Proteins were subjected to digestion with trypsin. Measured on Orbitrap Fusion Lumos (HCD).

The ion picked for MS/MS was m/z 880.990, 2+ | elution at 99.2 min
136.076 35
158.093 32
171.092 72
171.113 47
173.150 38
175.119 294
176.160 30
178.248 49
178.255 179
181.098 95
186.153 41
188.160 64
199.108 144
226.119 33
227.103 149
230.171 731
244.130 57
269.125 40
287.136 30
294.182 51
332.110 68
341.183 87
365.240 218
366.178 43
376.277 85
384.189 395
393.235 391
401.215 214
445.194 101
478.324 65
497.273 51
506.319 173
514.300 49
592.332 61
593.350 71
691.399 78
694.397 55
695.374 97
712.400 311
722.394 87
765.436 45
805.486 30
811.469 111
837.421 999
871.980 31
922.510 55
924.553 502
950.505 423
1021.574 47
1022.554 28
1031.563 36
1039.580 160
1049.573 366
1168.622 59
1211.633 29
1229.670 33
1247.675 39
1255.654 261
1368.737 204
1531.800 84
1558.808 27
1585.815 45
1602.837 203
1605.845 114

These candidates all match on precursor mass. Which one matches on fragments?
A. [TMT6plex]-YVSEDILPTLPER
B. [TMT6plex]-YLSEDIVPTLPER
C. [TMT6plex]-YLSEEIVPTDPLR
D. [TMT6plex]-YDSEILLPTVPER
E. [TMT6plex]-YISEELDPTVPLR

B. Matched b and y ions per candidate: 8 for A, 18 for B, 9 for C, 8 for D and 9 for E.

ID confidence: confident
Assigned peaks:
136.08 immonium Y
158.09 y1-NH3
171.11 internal PT-CO
175.12 y1
181.10 internal PT-H2O
199.11 internal PT
227.10 internal PE
230.17 cleaved tag
287.14 y2-NH3
332.11 internal SED
365.24 a1
384.19 y3-NH3
393.24 b1
401.22 y3
445.19 internal LSED
478.32 a2
497.27 y4-NH3
506.32 b2
514.30 y4
593.35 b3
694.40 a4
695.37 y6-NH3
712.40 y6
722.39 b4
811.47 y7
837.42 b5
871.98 precursor-H2O++
922.51 a6
924.55 y8
950.51 b6
1021.57 y9-H2O
1022.55 y9-NH3
1031.56 b7-H2O
1039.58 y9
1049.57 b7
1168.62 y10
1229.67 b9-H2O
1247.68 b9
1255.65 y11
1368.74 y12